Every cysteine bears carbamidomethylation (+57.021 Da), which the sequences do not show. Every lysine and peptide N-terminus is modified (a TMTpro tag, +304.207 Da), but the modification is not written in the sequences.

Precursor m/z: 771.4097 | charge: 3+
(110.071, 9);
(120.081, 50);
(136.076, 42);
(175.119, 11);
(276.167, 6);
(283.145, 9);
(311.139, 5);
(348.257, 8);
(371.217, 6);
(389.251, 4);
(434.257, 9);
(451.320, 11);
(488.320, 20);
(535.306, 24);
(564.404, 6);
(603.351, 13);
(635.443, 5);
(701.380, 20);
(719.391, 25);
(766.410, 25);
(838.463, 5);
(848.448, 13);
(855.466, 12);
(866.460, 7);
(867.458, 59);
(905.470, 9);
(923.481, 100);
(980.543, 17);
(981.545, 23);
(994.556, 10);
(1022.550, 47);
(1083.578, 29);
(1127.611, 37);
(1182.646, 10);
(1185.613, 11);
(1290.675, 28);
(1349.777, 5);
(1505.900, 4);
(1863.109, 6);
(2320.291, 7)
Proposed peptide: ETPSFGVYFLTYDVLTR
How sure: very strong, 99%
Modifications: only the fixed ones; Monoisotopic mass: 2311.2061 Da; Bond coverage: 15 of 16; Neutral mass: 2311.207 Da; Stretches of unproven order: P3-S4
Identified fragments:
120.08 → imm F
136.08 → imm Y
175.12 → y1
276.17 → y2
283.15 → int YF-CO
311.14 → int YF
389.25 → y3
434.26 → b1
488.32 → y4
535.31 → b2
603.35 → y5
701.38 → b4-H2O
719.39 → b4
766.41 → y6
838.46 → a5
848.45 → b5-H2O
866.46 → b5
867.46 → y7
905.47 → b6-H2O
923.48 → b6
980.54 → y8
994.56 → a7
1022.55 → b7
1127.61 → y9
1185.61 → b8
1290.68 → y10

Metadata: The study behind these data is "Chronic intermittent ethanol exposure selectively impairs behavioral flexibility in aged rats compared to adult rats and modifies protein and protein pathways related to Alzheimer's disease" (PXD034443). The sample was obtained from Rattus norvegicus. The sample: material: hippocampus; time: young adult (8 weeks old at start); tmt mix: ethanol gavage and water gavage rats; fraction: 11. Proteins were subjected to digestion with trypsin. The spectra were recorded on Q Exactive HF.